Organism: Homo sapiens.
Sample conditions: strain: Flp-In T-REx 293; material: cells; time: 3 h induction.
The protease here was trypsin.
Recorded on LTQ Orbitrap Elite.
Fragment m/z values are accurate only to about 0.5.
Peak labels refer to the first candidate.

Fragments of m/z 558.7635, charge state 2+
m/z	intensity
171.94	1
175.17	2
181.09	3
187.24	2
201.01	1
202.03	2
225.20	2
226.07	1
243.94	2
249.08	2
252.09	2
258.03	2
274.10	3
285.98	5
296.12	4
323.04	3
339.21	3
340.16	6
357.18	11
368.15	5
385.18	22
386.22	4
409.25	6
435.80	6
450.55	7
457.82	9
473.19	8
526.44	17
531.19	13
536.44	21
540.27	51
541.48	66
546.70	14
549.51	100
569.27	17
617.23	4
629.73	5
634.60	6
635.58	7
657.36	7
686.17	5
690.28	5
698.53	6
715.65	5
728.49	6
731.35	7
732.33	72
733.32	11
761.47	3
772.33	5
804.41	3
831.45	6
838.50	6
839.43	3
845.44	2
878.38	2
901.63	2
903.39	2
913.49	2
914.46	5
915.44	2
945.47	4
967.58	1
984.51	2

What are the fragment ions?
181.09 (y1 +R(+6)) | 296.12 (y2 +D) | 409.25 (y3 +L) | 569.27 (y4 +C(cam)) | 732.33 (y5 +Y) | 831.45 (y6 +V) | 945.47 (y7 +N) | 473.19 (y7(2+)) | 285.98 (b3 +GNN) | 385.18 (b4 +V) | 368.15 (b4-NH3) | 531.19 (b5-NH3) | 690.28 (b6-H2O) | 804.41 (b7-NH3) | 258.03 (a3) | 357.18 (a4) | 549.51 (parent-H2O(2+)) | 386.22 (b4 iso1) | 733.32 (y5 iso1)

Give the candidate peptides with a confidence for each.
GNNVYC(cam)LDR(+6) (0.99)

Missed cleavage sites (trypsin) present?
Zero missed sites.